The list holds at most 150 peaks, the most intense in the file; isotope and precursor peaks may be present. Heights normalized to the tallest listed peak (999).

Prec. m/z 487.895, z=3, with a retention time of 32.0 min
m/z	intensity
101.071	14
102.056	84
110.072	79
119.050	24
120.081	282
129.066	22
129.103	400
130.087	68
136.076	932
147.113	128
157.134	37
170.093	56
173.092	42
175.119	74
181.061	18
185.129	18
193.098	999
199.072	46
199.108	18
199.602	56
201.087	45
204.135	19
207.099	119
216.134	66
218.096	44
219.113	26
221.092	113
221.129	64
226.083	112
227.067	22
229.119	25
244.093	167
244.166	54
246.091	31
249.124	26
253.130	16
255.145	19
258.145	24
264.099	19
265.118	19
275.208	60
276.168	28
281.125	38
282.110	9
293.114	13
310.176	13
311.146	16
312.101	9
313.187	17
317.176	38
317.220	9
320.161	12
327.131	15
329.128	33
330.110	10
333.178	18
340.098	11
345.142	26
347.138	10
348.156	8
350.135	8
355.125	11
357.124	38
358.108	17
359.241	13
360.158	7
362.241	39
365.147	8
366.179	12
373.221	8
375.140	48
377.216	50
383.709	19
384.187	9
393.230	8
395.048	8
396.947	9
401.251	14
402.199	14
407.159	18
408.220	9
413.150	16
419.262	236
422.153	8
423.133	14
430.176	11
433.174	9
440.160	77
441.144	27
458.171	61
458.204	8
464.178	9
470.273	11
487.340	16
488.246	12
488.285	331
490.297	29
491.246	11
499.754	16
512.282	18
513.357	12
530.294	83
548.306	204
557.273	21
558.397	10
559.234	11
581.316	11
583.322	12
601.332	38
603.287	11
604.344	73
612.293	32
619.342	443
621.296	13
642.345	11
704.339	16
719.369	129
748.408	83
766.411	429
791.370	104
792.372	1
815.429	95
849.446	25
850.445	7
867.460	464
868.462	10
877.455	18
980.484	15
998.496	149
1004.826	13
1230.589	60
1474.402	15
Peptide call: GYENMTFAEGSKK, firm
Modified residues: none | Elemental formula: C63H96N16O22S | Calculated mass: 1460.6606 Da | Intensity explained: 70% | Cleavages seen: 11 of 12 | Neutral mass: 1460.663 Da
Ion assignments: y1 (147.11) | y2 (275.21) | y3 (362.24) | y4 (419.26) | y5 (548.31) | y6 (619.34) | y6²⁺ (310.18) | y7 (766.41) | y7²⁺ (383.71) | y8 (867.46) | y9 (998.50) | y9²⁺ (499.75) | y11²⁺ (621.30) | b2 (221.09) | b3 (350.14) | b4 (464.18) | y1-H2O (129.10) | y1-NH3 (130.09) | y4-H2O (401.25) | y5-H2O (530.29) | y6-H2O (601.33) | y8-H2O (849.45) | y9-H2O (980.48) | y11-H2O²⁺ (612.29) | a2 (193.10) | AE-CO internal (173.09) | AE internal (201.09) | SK internal (216.13) | NM-CO internal (218.10) | FA internal (219.11) | TF-CO internal (221.13) | EN-H2O internal (226.08) | EN internal (244.09) | NM internal (246.09) | TF internal (249.12) | YE-CO internal (265.12) | YE internal (293.11) | TFA internal (320.16) | NMT-H2O internal (329.13) | AEGS internal (345.14) | NMT internal (347.14) | FAE internal (348.16) | EGSK internal (402.20) | YEN internal (407.16) | Imm-E (102.06) | Imm-F (120.08) | Imm-Y (136.08) | y8-H2O iso1 (850.45) | y8 iso1 (868.46)
Apparently also in the isolation window: SGLDNITTR [z=2] - y1 (175.12) | b3 (258.15) | y2 (276.17) | y3 (377.22) | y4 (490.30) | y5 (604.34) | y6 (719.37)

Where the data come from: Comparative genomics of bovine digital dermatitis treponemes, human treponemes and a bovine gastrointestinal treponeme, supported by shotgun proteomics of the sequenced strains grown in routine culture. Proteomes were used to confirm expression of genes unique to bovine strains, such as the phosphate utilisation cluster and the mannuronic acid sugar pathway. Experimental condition: organism: Treponema phagedenis; material: cell pellet. The proteins were cleaved with trypsin. The spectra were recorded on Q Exactive.